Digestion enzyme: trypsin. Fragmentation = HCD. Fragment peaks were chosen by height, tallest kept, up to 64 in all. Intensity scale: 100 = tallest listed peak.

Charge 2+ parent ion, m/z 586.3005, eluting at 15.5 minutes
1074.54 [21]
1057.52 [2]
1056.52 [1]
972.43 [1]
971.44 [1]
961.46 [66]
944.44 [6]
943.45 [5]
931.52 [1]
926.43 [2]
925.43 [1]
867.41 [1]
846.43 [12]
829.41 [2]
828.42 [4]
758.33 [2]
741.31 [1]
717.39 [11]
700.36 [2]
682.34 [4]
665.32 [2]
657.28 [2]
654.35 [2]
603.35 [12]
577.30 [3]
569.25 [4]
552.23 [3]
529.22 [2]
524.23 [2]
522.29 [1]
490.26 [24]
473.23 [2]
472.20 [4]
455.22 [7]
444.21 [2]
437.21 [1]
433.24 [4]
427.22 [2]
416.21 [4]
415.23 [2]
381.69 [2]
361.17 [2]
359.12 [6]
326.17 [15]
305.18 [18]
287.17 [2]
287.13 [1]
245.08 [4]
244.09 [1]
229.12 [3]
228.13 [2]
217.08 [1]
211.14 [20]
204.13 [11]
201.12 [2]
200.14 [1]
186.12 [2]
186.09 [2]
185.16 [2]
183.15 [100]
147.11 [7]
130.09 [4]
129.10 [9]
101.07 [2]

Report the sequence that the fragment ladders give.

The precursor m/z of 586.3005 at charge 2+ translates to a neutral mass of 1170.586 Da.

Beginning at water plus a proton (19.018), read the y ions from the C-terminus:
y1 147.11: +128.09 = K
y2 204.13: +57.02 = G
y3 305.18: +101.05 = T
y4 433.24: +128.06 = Q
y5 490.26: +57.02 = G
y6 603.35: +113.09 = L/I
y7 717.39: +114.04 = N
y8 846.43: +129.04 = E
y9 961.46: +115.03 = D
y10 1074.54: +113.08 = L/I
Last y -> MH+ (whole peptide): 97.05 = P

b ions in order from the N-terminus, measured from a proton (1.007):
b2 211.14: +210.13 = a gap that could be L/I + P
b3 326.17: +115.03 = D
b4 455.22: +129.05 = E
b5 569.25: +114.03 = N
b6 682.34: +113.09 = L/I
b8 867.41: +185.07 = a gap that could be A + N, or G + Q
Beyond the last b ion, up to the whole peptide (MH+, less water): 286.17 = a stretch that the mass alone does not identify

For the matched peptide, PIDENLGQTGK, the calculated mass is 1170.588 Da. The mass differences alone cannot distinguish L from I.

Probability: 99%
Ion assignments:
101.07,imm. Q
129.10,y1-H2O
130.09,y1-NH3
147.11,y1
183.15,a2
186.09,int GQ
186.12,y2-H2O
200.14,int NL-CO
201.12,int ID-CO
204.13,y2
211.14,b2
217.08,int DE-CO
228.13,int NL
229.12,int ID
244.09,int EN
245.08,int DE
287.13,int GQT
287.17,y3-H2O
305.18,y3
326.17,b3
359.12,int DEN
415.23,y4-H2O
416.21,y4-NH3
433.24,y4
455.22,b4
473.23,y5-NH3
490.26,y5
552.23,b5-NH3
569.25,b5
577.30,precursor-H2O(2+)
603.35,y6
654.35,a6
665.32,b6-NH3
682.34,b6
700.36,y7-NH3
717.39,y7
828.42,y8-H2O
846.43,y8
867.41,b8
943.45,y9-H2O
944.44,y9-NH3
961.46,y9
1056.52,y10-H2O
1074.54,y10